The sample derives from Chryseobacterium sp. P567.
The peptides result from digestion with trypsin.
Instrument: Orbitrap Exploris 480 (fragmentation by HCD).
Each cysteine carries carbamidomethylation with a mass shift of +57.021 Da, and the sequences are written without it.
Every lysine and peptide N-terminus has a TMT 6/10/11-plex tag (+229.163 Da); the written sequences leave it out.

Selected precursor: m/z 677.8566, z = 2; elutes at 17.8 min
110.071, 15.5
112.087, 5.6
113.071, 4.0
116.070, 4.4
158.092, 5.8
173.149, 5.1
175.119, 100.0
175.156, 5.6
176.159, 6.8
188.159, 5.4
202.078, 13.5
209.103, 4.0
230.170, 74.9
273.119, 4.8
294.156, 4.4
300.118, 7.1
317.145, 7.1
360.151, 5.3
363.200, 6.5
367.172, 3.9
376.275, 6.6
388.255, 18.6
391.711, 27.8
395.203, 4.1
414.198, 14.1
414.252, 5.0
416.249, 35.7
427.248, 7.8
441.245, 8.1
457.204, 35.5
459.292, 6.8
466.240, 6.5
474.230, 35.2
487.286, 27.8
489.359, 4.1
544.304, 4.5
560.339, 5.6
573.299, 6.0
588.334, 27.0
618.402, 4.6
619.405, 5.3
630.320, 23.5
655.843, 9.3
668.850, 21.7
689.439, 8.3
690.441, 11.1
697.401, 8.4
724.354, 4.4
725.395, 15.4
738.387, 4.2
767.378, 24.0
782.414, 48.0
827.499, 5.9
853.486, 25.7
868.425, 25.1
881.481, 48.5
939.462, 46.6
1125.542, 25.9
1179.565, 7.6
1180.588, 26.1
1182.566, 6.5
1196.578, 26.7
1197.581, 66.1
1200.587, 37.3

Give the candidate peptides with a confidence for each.
* WATHGVPSDR (99%)

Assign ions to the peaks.
175.12 y1, 230.17 cleaved tag, 881.48 b6, 782.41 b5, 939.46 y9, 416.25 b1, 457.20 y4-NH3, 474.23 y4, 391.71 b5²⁺, 487.29 b2, 588.33 b3, 1180.59 b9, 853.49 a6, 868.43 y8, 767.38 y7, 630.32 y6, 668.85 prec-H2O²⁺, 388.26 a1, 110.07 immonium H, 725.40 b4, 697.40 a4, 441.25 b6²⁺, 300.12 int PSD, 459.29 a2, 573.30 y5, 158.09 y1-NH3, 112.09 immonium R-NH3, 560.34 a3, 360.15 y3-NH3, 273.12 y2-NH3, 294.16 int HGV, 395.20 int THGV, 367.17 int ATHG

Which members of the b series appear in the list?
b1, b2, b3, b4, b5, b6 and b9.

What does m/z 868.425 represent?
m/z 868.425, ion y8, the last 8 residues (THGVPSDR), charge 1+.

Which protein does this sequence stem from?
Glutamine--fructose-6-phosphate aminotransferase [isomerizing] (glmS, A0A4U8VPR1, Chryseobacterium indologenes), residues 75 to 84 (not unique: other genes encoding it, 1).

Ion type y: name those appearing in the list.
y1, y4, y5, y6, y7, y8 and y9.